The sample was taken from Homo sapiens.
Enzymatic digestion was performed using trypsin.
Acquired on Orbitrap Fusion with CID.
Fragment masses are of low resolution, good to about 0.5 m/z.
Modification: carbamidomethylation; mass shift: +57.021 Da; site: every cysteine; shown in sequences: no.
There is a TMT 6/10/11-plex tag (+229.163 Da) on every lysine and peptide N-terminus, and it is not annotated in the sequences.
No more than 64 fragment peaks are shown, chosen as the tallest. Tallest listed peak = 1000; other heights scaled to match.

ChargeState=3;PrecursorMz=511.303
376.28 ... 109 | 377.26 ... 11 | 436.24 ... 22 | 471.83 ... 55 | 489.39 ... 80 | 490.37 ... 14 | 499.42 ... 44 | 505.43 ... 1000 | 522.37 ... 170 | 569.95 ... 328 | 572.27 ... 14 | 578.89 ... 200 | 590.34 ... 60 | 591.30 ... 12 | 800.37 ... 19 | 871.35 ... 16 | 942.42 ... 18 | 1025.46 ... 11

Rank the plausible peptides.
PNMIDAATLK
P(correct): 99%

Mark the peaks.
376.28 → y1
377.26 → y1 M+1
436.24 → b6²⁺
489.39 → y2
490.37 → y2 M+1
505.43 → parent-H2O³⁺
522.37 → b8²⁺
569.95 → b9-H2O²⁺
572.27 → b3
578.89 → b9²⁺
590.34 → y3
591.30 → y3 M+1
800.37 → b5
871.35 → b6
942.42 → b7

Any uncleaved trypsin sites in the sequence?
Zero.

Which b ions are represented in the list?
b3, b5, b6, b7, b8 and b9.

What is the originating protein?
Fibrinogen gamma chain (FGG, P02679), residues 102 to 111.